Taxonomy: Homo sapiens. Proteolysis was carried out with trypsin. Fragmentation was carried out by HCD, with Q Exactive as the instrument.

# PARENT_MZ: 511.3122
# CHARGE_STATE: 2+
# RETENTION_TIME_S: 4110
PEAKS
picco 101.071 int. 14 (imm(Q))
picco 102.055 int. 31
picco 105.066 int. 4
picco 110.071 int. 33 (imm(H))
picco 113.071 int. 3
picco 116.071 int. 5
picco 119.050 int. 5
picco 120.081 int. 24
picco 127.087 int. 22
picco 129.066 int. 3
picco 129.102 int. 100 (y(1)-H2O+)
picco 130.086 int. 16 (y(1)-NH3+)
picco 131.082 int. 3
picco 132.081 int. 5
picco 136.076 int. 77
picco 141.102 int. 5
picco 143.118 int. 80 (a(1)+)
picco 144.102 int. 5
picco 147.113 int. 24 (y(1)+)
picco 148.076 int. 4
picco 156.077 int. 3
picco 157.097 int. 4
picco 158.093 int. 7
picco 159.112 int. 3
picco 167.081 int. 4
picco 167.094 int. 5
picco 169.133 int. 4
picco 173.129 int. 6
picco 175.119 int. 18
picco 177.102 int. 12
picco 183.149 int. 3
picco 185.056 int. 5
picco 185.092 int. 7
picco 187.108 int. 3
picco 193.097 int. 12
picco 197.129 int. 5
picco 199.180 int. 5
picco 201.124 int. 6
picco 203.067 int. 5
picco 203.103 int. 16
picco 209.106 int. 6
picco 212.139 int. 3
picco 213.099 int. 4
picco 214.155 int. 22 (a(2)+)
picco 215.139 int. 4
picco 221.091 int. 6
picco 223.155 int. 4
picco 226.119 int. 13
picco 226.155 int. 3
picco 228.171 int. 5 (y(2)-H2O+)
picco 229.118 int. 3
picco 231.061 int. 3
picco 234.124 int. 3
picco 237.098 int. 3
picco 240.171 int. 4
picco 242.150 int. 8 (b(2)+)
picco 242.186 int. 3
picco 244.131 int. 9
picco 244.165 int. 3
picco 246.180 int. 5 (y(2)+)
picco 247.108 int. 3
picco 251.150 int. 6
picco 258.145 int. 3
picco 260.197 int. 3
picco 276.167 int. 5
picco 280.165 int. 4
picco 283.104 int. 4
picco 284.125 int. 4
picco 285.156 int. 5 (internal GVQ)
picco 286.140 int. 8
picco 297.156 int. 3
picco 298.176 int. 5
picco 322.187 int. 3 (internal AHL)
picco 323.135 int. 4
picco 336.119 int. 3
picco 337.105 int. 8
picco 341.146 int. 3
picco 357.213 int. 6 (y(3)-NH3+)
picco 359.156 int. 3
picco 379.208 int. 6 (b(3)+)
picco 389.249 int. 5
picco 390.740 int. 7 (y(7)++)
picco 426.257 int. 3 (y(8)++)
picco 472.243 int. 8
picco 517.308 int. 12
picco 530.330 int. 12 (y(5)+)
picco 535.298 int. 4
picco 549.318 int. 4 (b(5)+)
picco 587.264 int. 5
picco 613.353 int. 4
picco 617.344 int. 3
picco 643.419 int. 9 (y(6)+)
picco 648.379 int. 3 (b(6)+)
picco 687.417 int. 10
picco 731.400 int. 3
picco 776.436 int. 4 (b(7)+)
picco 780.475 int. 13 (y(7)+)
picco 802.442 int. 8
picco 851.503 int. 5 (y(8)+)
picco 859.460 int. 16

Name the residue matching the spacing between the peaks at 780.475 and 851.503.
With a residue mass of 71.037, alanine (A) matches the gap of 71.028.

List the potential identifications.
[Carbamidomethyl]-LAHLGVQVK 85%

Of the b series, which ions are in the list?
b2, b3, b5, b6 and b7.